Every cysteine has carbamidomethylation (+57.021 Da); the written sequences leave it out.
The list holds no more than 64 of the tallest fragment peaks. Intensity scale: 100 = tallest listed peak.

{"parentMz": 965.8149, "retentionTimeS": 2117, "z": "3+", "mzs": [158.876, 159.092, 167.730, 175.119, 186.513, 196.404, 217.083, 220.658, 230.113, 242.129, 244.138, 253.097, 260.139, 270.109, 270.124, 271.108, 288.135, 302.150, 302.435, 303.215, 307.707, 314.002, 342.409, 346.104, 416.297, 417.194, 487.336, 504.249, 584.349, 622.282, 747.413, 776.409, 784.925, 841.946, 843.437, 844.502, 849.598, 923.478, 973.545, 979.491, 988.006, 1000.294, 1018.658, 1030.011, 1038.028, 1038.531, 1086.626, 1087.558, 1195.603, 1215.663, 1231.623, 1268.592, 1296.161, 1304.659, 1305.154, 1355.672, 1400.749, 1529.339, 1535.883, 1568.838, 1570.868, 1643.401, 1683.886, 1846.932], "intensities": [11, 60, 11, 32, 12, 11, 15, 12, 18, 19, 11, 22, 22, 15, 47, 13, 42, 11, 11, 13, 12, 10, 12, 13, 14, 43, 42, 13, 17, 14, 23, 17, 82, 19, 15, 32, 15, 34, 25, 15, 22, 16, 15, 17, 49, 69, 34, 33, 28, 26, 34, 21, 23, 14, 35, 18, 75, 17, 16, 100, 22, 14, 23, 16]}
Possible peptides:
1) WTFASEVTQYNPAGQEIENKDALKR (0.99)
Chemical formula: C128H195N35O42; Theoretical neutral mass: 2894.4199 Da; Mass error: +1.0 ppm; Share of listed intensity explained: 64%; Backbone bonds with an ion: 16 of 24
Assigned peaks: 175.119 is y1, 303.215 is y2, 416.297 is y3, 487.336 is y4, 844.502 is y7, 973.545 is y8, 1086.626 is y9, 1215.663 is y10, 1400.749 is y12, 1568.838 is y14, 784.925 is y14^2, 841.946 is y15^2, 923.478 is y16^2, 1038.028 is y18^2, 1087.558 is y19^2, 1195.603 is y21^2, 1304.659 is y23^2, 288.135 is b2, 584.349 is y5-H2O, 776.409 is y14-NH3^2, 270.124 is b2-H2O, 417.194 is b3-H2O, 260.139 is a2, 217.083 is SE internal, 230.113 is TQ internal, 159.092 is imm W, 1038.531 is y18^2 13C, 1305.154 is y23^2 13C

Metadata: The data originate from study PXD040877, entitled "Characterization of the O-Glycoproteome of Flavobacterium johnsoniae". Sample source (organism): Flavobacterium johnsoniae UW101. Cleaved with trypsin. Note that the instrument was Orbitrap Fusion Lumos.